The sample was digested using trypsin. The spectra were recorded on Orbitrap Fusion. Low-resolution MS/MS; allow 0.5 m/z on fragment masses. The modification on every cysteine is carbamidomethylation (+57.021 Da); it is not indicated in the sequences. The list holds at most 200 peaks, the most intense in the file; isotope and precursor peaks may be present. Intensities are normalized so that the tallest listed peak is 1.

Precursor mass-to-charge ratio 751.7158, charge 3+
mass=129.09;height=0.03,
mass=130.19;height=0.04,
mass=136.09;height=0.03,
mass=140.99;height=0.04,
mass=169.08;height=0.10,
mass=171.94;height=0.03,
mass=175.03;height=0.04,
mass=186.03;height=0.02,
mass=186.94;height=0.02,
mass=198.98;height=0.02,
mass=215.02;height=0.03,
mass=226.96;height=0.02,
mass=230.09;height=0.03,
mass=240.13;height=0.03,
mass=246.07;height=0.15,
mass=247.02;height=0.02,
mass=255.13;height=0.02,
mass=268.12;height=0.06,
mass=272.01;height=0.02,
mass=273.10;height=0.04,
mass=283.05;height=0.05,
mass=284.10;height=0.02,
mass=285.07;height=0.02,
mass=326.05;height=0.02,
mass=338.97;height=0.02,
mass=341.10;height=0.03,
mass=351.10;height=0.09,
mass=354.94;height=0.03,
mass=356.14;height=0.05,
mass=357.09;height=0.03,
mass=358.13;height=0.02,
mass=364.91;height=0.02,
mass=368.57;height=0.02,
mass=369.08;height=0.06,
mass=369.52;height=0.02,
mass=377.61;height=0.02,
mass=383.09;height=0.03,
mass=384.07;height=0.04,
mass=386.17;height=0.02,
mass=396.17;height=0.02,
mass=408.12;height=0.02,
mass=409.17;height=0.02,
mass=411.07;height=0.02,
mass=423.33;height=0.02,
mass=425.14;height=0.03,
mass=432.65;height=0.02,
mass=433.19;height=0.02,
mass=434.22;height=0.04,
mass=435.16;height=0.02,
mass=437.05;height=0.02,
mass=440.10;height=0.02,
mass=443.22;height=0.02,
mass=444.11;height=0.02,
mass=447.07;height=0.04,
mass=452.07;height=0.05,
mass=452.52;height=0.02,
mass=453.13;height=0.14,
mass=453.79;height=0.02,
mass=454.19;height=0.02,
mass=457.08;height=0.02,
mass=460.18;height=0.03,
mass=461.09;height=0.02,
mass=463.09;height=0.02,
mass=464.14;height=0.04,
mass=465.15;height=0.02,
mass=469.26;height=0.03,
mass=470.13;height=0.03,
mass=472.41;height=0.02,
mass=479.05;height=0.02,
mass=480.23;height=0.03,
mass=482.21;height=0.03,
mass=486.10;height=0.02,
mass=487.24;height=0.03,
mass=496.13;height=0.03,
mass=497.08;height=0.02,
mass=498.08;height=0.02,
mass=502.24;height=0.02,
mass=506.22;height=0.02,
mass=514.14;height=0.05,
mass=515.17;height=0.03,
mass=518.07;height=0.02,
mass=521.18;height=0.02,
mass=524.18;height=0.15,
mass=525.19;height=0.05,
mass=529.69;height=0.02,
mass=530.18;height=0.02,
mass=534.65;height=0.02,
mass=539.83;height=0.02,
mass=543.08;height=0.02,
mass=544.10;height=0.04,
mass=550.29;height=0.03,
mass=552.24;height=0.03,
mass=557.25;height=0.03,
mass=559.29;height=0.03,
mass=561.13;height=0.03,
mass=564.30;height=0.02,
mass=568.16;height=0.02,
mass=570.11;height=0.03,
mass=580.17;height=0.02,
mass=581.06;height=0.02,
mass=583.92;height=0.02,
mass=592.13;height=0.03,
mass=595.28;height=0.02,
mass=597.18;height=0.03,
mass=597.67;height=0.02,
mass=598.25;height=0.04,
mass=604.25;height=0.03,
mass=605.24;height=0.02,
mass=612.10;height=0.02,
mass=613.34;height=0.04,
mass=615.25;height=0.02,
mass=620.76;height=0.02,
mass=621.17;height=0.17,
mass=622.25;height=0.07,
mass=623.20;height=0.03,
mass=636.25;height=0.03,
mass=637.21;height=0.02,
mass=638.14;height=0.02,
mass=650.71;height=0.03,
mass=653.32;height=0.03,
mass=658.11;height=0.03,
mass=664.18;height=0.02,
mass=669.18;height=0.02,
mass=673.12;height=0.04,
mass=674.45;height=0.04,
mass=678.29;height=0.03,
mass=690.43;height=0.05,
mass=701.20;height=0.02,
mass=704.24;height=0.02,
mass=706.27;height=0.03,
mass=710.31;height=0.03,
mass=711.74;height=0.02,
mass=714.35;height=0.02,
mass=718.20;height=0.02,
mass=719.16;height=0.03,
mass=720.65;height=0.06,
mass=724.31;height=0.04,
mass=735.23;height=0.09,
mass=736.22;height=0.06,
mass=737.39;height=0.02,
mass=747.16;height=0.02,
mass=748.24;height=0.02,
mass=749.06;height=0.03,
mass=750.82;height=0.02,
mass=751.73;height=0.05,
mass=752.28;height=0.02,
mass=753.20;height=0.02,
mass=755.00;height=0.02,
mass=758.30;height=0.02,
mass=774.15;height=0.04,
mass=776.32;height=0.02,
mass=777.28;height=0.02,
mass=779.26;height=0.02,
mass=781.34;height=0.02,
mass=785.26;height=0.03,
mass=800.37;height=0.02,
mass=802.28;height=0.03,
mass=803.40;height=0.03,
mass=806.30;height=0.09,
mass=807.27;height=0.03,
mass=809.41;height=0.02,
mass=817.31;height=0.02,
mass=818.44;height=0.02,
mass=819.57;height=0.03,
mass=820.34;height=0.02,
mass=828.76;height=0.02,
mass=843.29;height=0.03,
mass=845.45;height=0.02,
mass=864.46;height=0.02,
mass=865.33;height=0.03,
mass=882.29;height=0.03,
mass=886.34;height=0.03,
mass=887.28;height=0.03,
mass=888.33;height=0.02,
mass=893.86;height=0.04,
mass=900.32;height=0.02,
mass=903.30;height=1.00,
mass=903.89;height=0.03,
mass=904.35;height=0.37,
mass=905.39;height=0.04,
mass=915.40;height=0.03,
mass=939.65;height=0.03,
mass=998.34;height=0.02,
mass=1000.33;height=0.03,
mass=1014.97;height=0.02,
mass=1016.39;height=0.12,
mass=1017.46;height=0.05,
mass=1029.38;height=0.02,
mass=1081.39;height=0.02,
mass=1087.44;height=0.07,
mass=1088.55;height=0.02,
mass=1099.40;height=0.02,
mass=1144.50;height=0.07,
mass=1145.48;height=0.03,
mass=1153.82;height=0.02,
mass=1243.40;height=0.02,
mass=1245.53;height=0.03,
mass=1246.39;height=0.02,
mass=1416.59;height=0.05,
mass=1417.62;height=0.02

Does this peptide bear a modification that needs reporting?
Yes, it carries cyclisation to pyroglutamate on the N-terminus.

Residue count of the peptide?
It has 21 residues.

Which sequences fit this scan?
[Gln->pyro-Glu]-QLMPAVTIGNTQIPANPYDAR
Match probability: 99%

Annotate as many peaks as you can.
903.30 is y_8, 621.17 is y_5, 524.18 is y_4 or b_5, 246.07 is y_2, 453.13 is b_4, 1016.39 is y_9, 735.23 is y_6, 806.30 is y_7, 622.25 is y_5 13C, 1144.50 is y_10, 356.14 is b_3, 1017.46 is y_9 13C, 1416.59 is y_13, 175.03 is y_1, 1145.48 is y_10 13C, 807.27 is y_7 13C, 1245.53 is y_11, 136.09 is immonium Y, 1417.62 is y_13 13C, 1246.39 is y_11 13C